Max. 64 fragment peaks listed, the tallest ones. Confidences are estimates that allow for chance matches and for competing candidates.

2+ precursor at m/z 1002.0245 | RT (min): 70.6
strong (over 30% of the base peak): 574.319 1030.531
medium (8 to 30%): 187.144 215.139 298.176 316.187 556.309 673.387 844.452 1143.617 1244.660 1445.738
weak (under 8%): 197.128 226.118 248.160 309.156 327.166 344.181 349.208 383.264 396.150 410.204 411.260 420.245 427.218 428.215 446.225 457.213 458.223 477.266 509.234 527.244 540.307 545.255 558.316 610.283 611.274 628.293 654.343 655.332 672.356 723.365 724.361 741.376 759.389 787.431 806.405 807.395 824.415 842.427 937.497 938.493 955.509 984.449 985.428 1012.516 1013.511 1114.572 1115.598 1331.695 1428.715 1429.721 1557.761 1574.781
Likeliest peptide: TLTIENSTIWGNVPGATTK, probability 0.99
PTMs: none
Error: -1.3 ppm
Intensity explained: 86%
Bond coverage: 16 of 18
Protein: Putative lipoprotein (PBR_1569, D8DU09)
Residues the ladder does not order: T1-L2, T18-K19
Peak assignments: {"y2": 248.160, "y3": 349.208, "y4": 420.245, "y5": 477.266, "y6": 574.319, "y7": 673.387, "y8": 787.431, "y9": 844.452, "y10": 1030.531, "y11": 1143.617, "y12": 1244.660, "y13": 1331.695, "y14": 1445.738, "y14++": 723.365, "y15": 1574.781, "b2": 215.139, "b3": 316.187, "b5": 558.316, "b6": 672.356, "b7": 759.389, "b13": 1429.721, "y6-H2O": 556.309, "y10-H2O": 1012.516, "y10-NH3": 1013.511, "y14-NH3": 1428.715, "y15-NH3": 1557.761, "b2-H2O": 197.128, "b3-H2O": 298.176, "b4-H2O": 411.260, "b5-H2O": 540.307, "b6-H2O": 654.343, "b6-NH3": 655.332, "b7-H2O": 741.376, "b8-H2O": 842.427, "b9-H2O": 955.509, "a2": 187.144, "PGA internal": 226.118, "PGAT internal": 327.166, "TIE internal": 344.181, "PGATT internal": 428.215, "TIEN internal": 458.223}

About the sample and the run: The biological material was derived from Segatella baroniae B14. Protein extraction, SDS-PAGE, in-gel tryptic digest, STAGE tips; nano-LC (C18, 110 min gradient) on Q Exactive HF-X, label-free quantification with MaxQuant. The sample: strain: B14; material: cells; medium: M2-B. Protease for the digest: trypsin. These are HCD spectra.